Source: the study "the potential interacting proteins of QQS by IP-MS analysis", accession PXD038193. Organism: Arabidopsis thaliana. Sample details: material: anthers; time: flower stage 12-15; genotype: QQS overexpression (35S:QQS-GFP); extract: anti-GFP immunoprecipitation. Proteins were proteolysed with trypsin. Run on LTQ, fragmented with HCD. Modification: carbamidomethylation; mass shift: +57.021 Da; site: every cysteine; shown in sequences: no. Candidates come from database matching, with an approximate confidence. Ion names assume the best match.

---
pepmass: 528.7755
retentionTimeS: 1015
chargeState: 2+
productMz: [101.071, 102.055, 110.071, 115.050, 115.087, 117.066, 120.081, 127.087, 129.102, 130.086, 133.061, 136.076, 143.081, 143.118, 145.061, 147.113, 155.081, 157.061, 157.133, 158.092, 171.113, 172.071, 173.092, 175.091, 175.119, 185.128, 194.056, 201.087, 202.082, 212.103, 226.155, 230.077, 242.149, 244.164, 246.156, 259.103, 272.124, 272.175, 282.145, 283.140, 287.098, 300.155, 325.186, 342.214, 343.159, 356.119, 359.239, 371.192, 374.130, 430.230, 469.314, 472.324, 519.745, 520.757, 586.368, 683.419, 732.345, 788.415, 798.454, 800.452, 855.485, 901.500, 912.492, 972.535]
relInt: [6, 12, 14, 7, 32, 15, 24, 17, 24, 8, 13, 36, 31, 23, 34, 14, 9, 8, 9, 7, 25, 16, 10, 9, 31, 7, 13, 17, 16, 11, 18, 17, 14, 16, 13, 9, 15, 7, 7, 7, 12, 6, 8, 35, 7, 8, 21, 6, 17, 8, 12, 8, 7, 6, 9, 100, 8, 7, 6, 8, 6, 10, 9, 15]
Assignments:
| m/z | ion |
|---|---|
| 175.119 | y1 |
| 246.156 | y2 |
| 359.239 | y3 |
| 472.324 | y4 |
| 586.368 | y5 |
| 683.419 | y6 |
| 342.214 | y6++ |
| 912.492 | y9 |
| 145.061 | b2 |
| 202.082 | b3 |
| 259.103 | b4 |
| 374.130 | b5 |
| 158.092 | y1-NH3 |
| 356.119 | b5-H2O |
| 117.066 | a2 |
| 172.071 | int(GGG) |
| 230.077 | int(GGD) |
| 287.098 | int(GGGD) |
| 325.186 | int(PNI) |
ID: SGGGDPNILAR [very high]
Molecular formula: C43H73N15O16
Precursor error: +0.4 ppm
Bonds covered: 9 of 10
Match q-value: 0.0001
Protein: Mitochondrial import receptor subunit TOM9-2 (TOM9-2, Q9FNC9)
Residues: 11-21
Stretches of unproven order: S1-G2